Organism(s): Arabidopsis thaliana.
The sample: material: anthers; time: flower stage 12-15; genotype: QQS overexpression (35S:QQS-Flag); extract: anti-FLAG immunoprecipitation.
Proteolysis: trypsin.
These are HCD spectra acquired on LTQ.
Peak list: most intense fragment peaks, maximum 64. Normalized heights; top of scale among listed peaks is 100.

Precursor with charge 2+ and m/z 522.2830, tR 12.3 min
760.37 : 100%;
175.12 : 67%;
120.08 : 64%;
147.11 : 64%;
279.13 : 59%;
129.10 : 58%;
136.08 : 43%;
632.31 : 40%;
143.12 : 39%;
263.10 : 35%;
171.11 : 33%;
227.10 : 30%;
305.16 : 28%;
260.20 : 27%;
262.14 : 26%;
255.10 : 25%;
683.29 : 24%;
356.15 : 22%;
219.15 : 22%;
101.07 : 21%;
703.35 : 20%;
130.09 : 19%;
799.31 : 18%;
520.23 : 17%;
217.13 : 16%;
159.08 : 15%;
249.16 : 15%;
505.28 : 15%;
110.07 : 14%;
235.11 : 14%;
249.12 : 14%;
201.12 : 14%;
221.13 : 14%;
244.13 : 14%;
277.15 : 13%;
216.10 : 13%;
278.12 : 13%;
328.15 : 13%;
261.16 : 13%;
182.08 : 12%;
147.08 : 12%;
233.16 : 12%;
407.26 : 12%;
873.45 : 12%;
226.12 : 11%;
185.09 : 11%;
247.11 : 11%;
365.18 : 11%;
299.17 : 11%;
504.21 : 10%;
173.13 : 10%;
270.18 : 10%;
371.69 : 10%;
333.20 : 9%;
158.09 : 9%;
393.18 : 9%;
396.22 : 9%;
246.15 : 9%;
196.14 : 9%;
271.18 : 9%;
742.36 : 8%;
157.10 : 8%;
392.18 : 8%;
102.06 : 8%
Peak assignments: 175.12 is y1+ +R, 632.31 is y6+, 703.35 is y7+ +A, 760.37 is y8+ +G, 873.45 is y9+ +I, 171.11 is b2+ +GL, 158.09 is y1-NH3+, 742.36 is y8-H2O+, 143.12 is a2+, 299.17 is int(IGAG)
Likeliest peptide: GLIGAGTNNAR, 0.99
Formula: C42H74N16O15 | Error: -0.5 ppm | Share of listed intensity explained: 25% | Cleavages seen: 5 of 10 | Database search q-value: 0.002 | Observed mass: 1042.551 Da | Specificity: one end was not made by the enzyme | Residues the ladder does not order: G1-L2, G6-A10